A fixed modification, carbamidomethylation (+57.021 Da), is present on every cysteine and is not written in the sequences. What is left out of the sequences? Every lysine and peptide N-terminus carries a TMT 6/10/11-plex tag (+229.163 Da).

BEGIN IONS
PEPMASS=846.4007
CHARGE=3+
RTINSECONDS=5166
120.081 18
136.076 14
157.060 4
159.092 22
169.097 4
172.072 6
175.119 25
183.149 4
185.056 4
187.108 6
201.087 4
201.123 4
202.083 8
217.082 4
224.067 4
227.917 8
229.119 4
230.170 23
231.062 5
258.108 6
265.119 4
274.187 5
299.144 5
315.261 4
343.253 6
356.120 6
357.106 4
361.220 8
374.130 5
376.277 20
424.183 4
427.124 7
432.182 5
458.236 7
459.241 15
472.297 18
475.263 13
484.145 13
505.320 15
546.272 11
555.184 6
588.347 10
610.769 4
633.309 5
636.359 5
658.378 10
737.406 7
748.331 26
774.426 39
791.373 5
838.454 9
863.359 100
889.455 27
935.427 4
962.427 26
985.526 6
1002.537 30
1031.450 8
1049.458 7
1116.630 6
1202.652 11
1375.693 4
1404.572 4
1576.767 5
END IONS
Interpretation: GGDSSDDVSNGDSIIDWLNSVR 0.99
PTMs: only the fixed ones
Chemical formula: C102[13C]4H166N29[15N]O42
Calculated monoisotopic mass: 2536.1880 Da
Bond coverage: 16 of 21
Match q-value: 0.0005
Protein's organism: Homo sapiens
Order not shown by the fragments: G1-D3, N10-D12, S13-I14
Fragment annotation: 159.092 = imm. W, 169.097 = VS-H2O internal, 172.072 = NG internal, 175.119 = y1, 187.108 = VS internal, 201.123 = SI internal, 202.083 = SN internal, 229.119 = ID internal, 230.170 = whole tag, 231.062 = DD internal, 274.187 = y2, 361.220 = y3, 374.130 = SNGD internal, 458.236 = y4-NH3, 459.241 = b3, 475.263 = y4, 546.272 = b4, 588.347 = y5, 633.309 = b5, 748.331 = b6, 774.426 = y6, 863.359 = b7, 889.455 = y7, 962.427 = b8, 1002.537 = y8, 1031.450 = b9-H2O, 1049.458 = b9, 1202.652 = y10, 1404.572 = b13-H2O

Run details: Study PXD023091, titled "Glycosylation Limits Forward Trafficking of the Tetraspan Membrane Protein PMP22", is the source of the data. The biological source of the sample is Homo sapiens. Conditions of this sample: strain: HEK293; material: cell lysate; treatment: anti-myc co-immunoprecipitation (PMP22 bait); extract: anti-myc immunoprecipitate; method: TMT 6-plex, MudPIT LC-MS/MS. Digestion: trypsin. Peptide fragmentation: HCD.